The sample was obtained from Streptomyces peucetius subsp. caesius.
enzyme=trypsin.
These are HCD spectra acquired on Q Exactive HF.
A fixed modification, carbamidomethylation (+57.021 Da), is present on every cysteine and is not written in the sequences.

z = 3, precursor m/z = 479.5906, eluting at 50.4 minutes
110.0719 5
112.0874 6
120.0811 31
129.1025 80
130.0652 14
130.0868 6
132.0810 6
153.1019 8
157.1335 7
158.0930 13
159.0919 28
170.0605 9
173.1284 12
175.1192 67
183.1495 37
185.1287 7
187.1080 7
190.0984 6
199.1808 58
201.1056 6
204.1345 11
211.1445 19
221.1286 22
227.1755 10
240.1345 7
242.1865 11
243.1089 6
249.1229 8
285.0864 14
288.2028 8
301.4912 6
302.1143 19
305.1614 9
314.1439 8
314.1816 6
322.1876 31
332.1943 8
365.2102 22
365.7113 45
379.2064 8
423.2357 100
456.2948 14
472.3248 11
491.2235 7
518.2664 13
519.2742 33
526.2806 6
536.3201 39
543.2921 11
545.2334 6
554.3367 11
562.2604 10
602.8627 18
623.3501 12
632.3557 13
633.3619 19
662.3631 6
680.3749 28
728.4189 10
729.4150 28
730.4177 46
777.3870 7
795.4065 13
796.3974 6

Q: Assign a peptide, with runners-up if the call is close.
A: IKWDVDGSLTFR
How sure: almost certain

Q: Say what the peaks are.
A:
423.24,y3
175.12,y1
536.32,y4
322.19,y2
120.08,Imm-F
159.09,Imm-W
680.37,y6
795.41,y7
158.09,y1-NH3
623.35,y5
242.19,b2
543.29,b4
305.16,y2-NH3
777.39,y7-H2O
662.36,y6-H2O
112.09,Imm-R-NH3
796.40,b7-H2O

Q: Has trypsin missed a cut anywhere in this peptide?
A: Yes: after K2 (1 in all).

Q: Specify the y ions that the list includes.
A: y1, y2, y3, y4, y5, y6 and y7.

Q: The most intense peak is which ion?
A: Ion y3 is the peak at m/z 423.2357: the last 3 residues (TFR), charge 1+.